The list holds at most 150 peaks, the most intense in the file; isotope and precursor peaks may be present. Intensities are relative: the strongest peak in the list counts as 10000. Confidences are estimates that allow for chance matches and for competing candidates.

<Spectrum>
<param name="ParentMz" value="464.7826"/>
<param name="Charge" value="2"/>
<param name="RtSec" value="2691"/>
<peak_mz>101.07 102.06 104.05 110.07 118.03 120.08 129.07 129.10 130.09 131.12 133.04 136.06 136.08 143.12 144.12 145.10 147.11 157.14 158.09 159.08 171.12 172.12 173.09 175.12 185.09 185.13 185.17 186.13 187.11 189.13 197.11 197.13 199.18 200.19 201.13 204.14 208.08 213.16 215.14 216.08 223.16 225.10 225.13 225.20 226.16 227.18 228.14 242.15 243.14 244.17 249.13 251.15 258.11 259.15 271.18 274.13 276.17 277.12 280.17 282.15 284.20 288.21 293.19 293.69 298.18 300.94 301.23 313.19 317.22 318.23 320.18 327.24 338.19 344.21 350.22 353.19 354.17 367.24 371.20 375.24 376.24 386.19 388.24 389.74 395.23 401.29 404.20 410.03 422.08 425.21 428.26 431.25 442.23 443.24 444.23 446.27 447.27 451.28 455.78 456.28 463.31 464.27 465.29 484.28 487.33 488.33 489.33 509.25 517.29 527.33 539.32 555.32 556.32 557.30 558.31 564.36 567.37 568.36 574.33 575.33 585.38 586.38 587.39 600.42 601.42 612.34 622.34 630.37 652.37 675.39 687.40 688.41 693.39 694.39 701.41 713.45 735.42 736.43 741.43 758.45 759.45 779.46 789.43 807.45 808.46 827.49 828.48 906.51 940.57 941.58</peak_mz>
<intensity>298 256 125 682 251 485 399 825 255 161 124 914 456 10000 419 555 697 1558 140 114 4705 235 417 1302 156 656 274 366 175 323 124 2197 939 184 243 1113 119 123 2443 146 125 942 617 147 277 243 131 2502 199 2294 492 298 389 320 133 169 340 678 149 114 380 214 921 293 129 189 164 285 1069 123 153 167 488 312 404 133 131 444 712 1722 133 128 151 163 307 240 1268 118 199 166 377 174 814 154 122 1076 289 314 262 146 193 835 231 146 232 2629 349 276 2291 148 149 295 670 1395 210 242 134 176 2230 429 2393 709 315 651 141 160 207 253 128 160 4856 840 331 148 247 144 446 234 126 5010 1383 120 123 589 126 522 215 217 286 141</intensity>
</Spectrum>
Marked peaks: [(147.11, "y1"), (204.14, "y2"), (317.22, "y3"), (446.27, "y4"), (574.33, "y5"), (344.21, "y6^2"), (758.45, "y7"), (171.12, "b2"), (242.15, "b3"), (612.34, "b6"), (129.10, "y1-18"), (130.09, "y1-17"), (186.13, "y2-18"), (187.11, "y2-17"), (556.32, "y5-18"), (557.30, "y5-17"), (741.43, "y7-17"), (143.12, "a2"), (455.78, "precursor-18^2"), (157.14, "int. LA-28"), (185.13, "int. LA"), (215.14, "int. EL-28"), (225.13, "int. EL-18"), (243.14, "int. EL"), (258.11, "int. QE"), (313.19, "int. ALQ"), (353.19, "int. LQE-18"), (371.20, "int. LQE"), (442.23, "int. ALQE"), (484.28, "int. LQEL"), (101.07, "Imm-Q"), (102.06, "Imm-E"), (144.12, "a2 M+1"), (172.12, "b2 M+1"), (318.23, "y3 M+1"), (443.24, "int. ALQE M+1"), (447.27, "y4 M+1"), (456.28, "precursor-18^2 M+1"), (558.31, "y5-17 M+1"), (575.33, "y5 M+1"), (759.45, "y7 M+1")]
Putative IDs:
- GLALQELGK (99%)
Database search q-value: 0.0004
Order taken from the database: G1-L2

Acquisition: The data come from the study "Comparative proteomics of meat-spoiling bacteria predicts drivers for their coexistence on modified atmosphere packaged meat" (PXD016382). Sample conditions: material: bacterial cells; medium: meat simulation medium; time: exponential growth phase. The protease used was trypsin. Fragmentation was carried out by HCD, with Q Exactive HF-X as the instrument.